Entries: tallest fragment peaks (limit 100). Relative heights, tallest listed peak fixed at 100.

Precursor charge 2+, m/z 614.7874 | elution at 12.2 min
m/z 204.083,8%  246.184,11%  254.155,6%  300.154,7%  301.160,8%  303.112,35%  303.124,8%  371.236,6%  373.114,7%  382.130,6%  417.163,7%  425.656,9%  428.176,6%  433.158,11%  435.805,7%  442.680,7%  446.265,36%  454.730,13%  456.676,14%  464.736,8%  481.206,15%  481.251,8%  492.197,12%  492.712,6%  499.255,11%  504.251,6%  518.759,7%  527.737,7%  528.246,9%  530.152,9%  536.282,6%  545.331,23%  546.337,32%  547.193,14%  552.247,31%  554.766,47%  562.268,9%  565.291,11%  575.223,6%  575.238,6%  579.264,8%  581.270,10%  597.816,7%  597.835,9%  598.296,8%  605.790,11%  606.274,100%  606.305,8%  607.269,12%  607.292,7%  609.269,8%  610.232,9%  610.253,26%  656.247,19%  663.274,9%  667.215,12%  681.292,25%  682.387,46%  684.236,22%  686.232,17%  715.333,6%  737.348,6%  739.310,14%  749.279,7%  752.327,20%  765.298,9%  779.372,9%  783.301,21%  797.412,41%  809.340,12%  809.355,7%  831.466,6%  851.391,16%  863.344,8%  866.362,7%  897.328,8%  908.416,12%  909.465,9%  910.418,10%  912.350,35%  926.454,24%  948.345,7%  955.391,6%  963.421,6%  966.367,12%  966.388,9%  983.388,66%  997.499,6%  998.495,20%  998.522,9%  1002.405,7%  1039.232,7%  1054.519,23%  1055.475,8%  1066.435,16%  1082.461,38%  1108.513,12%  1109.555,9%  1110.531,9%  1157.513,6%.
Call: C[Propionamide]GAEDHVEAVK
Posterior probability: 99%
Modified residues: propionamide on C1; Molecular formula: C50H81N15O19S; Mass error: +4.0 ppm; Bonds covered: 10 of 10; Precursor neutral mass: 1227.560 Da
Marked peaks: y(2) (246.184), y(4) (446.265), y(5) (545.331), y(6) (682.387), y(7) (797.412), y(8) (926.454), y(9) (997.499), y(9) 2+ (499.255), y(10) (1054.519), b(3) (303.112), b(5) (547.193), b(6) (684.236), b(7) (783.301), b(8) (912.350), b(8) 2+ (456.676), b(9) (983.388), b(9) 2+ (492.197), b(10) (1082.461), y(8)-H2O 2+ (454.730), y(10)-H2O 2+ (518.759), b(7)-H2O (765.298), a(2) (204.083), a(6) (656.247), a(9) (955.391), parent-H2O 2+ (605.790), parent-NH3 2+ (606.274), int. VEA (300.154), int. EDHV (481.206)

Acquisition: Origin (species): Homo sapiens. Conditions of this sample: material: cerebral cortex; clinical group: chronic traumatic encephalopathy; extract: sarkosyl-insoluble fraction. The protease used was trypsin. The experiment used timsTOF Pro as its mass spectrometer.